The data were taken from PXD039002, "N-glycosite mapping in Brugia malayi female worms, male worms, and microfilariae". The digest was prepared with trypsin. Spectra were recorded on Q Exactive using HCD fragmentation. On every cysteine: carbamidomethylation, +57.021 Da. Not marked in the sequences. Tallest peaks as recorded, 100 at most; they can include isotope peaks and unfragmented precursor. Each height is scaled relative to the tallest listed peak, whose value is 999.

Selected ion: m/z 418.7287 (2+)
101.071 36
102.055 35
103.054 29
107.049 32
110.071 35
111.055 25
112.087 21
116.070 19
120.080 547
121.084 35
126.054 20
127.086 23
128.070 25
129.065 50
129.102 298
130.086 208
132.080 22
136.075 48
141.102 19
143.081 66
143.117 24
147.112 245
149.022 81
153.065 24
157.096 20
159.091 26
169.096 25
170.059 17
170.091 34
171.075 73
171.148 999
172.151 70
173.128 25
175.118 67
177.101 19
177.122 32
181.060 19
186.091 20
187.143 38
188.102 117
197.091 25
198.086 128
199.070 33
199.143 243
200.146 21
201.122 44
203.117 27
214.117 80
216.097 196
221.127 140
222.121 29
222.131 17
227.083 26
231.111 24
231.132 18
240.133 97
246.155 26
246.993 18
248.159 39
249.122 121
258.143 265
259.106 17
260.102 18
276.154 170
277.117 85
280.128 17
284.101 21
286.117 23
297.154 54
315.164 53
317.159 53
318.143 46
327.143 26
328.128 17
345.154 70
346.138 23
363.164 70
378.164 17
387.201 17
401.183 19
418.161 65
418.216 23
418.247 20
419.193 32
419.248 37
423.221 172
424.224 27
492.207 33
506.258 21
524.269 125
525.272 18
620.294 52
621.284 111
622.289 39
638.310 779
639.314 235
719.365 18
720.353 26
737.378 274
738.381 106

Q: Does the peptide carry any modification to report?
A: None to report.

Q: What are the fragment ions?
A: 102.055 is immonium E, 120.080 is immonium F, 121.084 is immonium F isotope, 129.102 is y1-H2O+, 130.086 is y1-NH3+, 147.112 is y1+, 171.148 is a2+, 172.151 is a2+ isotope, 188.102 is int(NT-CO), 198.086 is int(NT-H2O), 199.143 is b2+, 200.146 is b2+ isotope, 214.117 is int(VN), 216.097 is int(NT), 221.127 is int(TF-CO), 222.131 is int(TF-CO) isotope, 231.111 is int(TF-H2O), 249.122 is int(TF), 258.143 is y2-H2O+, 259.106 is int(FE-H2O), 276.154 is y2+, 277.117 is int(FE), 297.154 is int(VNT-H2O), 315.164 is int(VNT), 345.154 is int(NTF-H2O), 363.164 is int(NTF), 378.164 is int(TFE), 423.221 is y3+, 424.224 is y3+ isotope, 492.207 is int(NTFE), 506.258 is y4-H2O+, 524.269 is y4+, 525.272 is y4+ isotope, 620.294 is y5-H2O+, 621.284 is y5-NH3+, 622.289 is y5-NH3+ isotope, 638.310 is y5+, 639.314 is y5+ isotope, 719.365 is y6-H2O+, 720.353 is y6-NH3+, 737.378 is y6+, 738.381 is y6+ isotope

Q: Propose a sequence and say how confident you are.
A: VVNTFEK
Est. probability: 99%

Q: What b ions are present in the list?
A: b2.

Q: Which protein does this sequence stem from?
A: Endoplasmic reticulum transmembrane protein (Bm6822, A0A0K0JPS3), residues 58 to 64; number of other genes with the same peptide: 1.

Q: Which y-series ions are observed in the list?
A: y1, y2, y3, y4, y5 and y6.